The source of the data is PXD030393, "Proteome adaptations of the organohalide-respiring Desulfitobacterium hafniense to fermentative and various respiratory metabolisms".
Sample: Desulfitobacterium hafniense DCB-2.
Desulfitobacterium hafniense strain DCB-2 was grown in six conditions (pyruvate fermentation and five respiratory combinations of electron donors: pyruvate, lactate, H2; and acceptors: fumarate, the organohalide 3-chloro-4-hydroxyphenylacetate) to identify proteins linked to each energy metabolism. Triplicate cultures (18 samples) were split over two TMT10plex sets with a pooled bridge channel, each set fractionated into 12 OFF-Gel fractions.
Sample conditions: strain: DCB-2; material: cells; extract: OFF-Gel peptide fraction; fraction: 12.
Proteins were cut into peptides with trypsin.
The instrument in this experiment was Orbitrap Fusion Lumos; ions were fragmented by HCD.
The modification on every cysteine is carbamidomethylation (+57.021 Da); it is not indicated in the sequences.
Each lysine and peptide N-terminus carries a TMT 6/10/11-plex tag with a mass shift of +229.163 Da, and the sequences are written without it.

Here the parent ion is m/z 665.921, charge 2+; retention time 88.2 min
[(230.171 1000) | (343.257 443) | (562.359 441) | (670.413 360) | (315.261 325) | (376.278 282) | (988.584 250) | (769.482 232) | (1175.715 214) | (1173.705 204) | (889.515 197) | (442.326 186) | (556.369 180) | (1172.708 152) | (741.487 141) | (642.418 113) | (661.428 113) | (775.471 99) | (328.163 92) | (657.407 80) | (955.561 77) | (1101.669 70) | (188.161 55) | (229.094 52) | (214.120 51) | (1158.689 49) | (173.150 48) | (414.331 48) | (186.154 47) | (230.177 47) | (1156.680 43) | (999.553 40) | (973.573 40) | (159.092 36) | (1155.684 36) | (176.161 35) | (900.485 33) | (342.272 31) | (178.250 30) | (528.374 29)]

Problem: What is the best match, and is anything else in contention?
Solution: IVNNVWK 99%

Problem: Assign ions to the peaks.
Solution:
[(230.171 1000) intact tag | (343.257 443) b_1 | (562.359 441) y_2 | (670.413 360) b_4 | (315.261 325) a_1 | (376.278 282) y_1 | (988.584 250) y_6 | (769.482 232) b_5 | (1175.715 214) unknown | (1173.705 204) unknown | (889.515 197) y_5 | (442.326 186) b_2 | (556.369 180) b_3 | (1172.708 152) unknown | (741.487 141) a_5 | (642.418 113) a_4 | (661.428 113) y_3 | (775.471 99) y_4 | (328.163 92) int VNN | (657.407 80) p-17^2 | (955.561 77) b_6 | (1101.669 70) unknown | (188.161 55) unknown | (229.094 52) int NN | (214.120 51) int VN | (1158.689 49) unknown | (173.150 48) unknown | (414.331 48) a_2 | (186.154 47) unknown | (230.177 47) unknown | (1156.680 43) unknown | (999.553 40) unknown | (973.573 40) unknown | (159.092 36) Imm-W | (1155.684 36) unknown | (176.161 35) unknown | (900.485 33) unknown | (342.272 31) unknown | (178.250 30) unknown | (528.374 29) a_3]

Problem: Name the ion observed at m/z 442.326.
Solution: The peak at m/z 442.326 is the ion b_2, which here means the first 2 residues (IV), charge 1+.

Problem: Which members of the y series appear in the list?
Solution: y1, y2, y3, y4, y5 and y6.

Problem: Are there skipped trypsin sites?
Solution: No site was missed.

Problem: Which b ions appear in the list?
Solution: b1, b2, b3, b4, b5 and b6.